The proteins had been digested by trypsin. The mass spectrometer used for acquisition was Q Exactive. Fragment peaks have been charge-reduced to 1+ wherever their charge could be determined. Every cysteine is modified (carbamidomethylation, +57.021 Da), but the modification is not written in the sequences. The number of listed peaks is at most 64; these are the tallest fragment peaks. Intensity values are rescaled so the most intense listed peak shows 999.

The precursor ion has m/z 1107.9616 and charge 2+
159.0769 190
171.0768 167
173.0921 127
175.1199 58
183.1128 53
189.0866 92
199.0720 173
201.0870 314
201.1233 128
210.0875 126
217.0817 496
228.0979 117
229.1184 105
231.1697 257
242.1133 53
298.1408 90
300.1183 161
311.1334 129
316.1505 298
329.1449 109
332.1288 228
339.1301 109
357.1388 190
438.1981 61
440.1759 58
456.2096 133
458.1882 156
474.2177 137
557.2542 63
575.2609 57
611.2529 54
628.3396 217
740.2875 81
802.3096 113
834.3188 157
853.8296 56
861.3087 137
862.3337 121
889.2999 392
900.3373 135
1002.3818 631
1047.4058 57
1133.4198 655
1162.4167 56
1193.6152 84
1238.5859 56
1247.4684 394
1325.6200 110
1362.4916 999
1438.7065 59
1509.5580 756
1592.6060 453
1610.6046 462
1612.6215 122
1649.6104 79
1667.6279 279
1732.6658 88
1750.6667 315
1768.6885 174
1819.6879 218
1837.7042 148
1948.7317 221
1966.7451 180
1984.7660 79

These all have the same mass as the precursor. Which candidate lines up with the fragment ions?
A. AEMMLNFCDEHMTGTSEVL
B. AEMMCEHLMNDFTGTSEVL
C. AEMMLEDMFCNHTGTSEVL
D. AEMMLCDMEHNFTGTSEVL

The answer is B, AEMMCEHLMNDFTGTSEVL.

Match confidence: very strong, 99%
Ion assignments:
  159.0769 internal-TG
  171.0768 internal-TS-H2O
  173.0921 a2
  189.0866 internal-TS
  199.0720 internal-SE-H2O
  201.0870 b2
  201.1233 internal-EV-CO
  217.0817 internal-SE
  229.1184 internal-EV
  231.1697 y2
  298.1408 internal-SEV-H2O
  316.1505 internal-SEV
  332.1288 b3
  834.3188 b14 2+
  861.3087 a7
  889.2999 b7
  1002.3818 b8
  1133.4198 b9
  1247.4684 b10
  1362.4916 b11
  1509.5580 b12
  1592.6060 b13-H2O
  1610.6046 b13
  1649.6104 b14-H2O
  1667.6279 b14
  1750.6667 b15-H2O
  1768.6885 b15
  1837.7042 b16-H2O
  1966.7451 b17-H2O
  1984.7660 b17